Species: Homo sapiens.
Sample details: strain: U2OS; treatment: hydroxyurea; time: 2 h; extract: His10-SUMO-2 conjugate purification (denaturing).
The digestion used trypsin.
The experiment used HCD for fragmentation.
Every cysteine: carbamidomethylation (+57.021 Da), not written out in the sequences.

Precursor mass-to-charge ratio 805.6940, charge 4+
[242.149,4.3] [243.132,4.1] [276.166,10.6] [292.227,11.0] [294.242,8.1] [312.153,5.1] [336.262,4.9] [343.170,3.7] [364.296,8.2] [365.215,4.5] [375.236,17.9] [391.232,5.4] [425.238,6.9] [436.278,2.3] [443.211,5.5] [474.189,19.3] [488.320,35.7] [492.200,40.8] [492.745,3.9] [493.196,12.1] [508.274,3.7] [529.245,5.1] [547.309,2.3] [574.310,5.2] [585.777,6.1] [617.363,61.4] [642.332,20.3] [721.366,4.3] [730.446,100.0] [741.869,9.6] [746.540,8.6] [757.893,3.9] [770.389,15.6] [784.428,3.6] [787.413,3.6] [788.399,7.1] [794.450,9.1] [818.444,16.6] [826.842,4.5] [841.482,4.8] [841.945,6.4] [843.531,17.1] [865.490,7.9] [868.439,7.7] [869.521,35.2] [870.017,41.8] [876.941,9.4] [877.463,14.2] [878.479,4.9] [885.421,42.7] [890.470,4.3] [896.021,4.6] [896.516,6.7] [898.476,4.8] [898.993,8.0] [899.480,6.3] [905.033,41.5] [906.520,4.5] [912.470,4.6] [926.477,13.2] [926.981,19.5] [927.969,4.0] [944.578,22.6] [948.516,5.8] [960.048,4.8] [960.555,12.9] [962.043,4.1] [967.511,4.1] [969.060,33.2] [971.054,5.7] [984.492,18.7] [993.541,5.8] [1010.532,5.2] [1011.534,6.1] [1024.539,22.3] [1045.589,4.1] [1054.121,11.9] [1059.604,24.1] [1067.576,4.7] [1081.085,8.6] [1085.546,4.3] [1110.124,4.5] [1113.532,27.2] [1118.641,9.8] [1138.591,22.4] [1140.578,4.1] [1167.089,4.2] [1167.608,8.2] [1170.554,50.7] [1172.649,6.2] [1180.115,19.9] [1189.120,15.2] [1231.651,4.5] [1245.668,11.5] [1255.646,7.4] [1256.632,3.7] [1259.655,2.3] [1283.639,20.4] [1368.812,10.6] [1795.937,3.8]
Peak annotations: 730.446 (y6), 617.363 (y5), 1170.554 (b10), 885.421 (b7), 870.017 (y16^2 isotope), 905.033 (y17^2), 488.320 (y4), 869.521 (y16^2), 969.060 (y18^2), 1113.532 (b9), 1059.604 (y9), 944.578 (y8), 1138.591 (b21^2), 1024.539 (b19^2), 1283.639 (b11), 642.332 (b5), 1180.115 (b22-H2O^2), 926.981 (b17^2 isotope), 984.492 (b8), 375.236 (y3), 843.531 (y7), 770.389 (b6), 1189.120 (b22^2), 926.477 (b17^2), 960.555 (y18-NH3^2), 1054.121 (y20^2), 1245.668 (b23^2), 276.166 (y2), 1368.812 (y12), 1118.641 (y21^2), 741.869 (b13^2), 876.941 (b16^2), 1081.085 (b20^2), 868.439 (b16-NH3^2), 1255.646 (a11), 425.238 (int PVLD), 896.516 (y17-NH3^2), 585.777 (b10^2), 443.211 (b7^2), 529.245 (b4), 960.048 (y18-H2O^2), 896.021 (y17-H2O^2), 1110.124 (y21-NH3^2), 242.149 (int LQ), 243.132 (int IE), 1045.589 (y20-NH3^2), 492.745 (b8^2), 343.170 (b3)
Rank 1: ARDWLQDVEGLQAGGRVPVLDTLIELVTR (0.99)
Modifications: none
Monoisotopic mass: 3218.7412 Da
Mass error: +1.8 ppm
Matched intensity: 72%
From protein: Lysine-specific demethylase 5B (KDM5B, Q9UGL1)
Position in protein: 1017-1045
Residues whose order the peaks leave open: A1-D3, G14-R16, P18-V19, T28-R29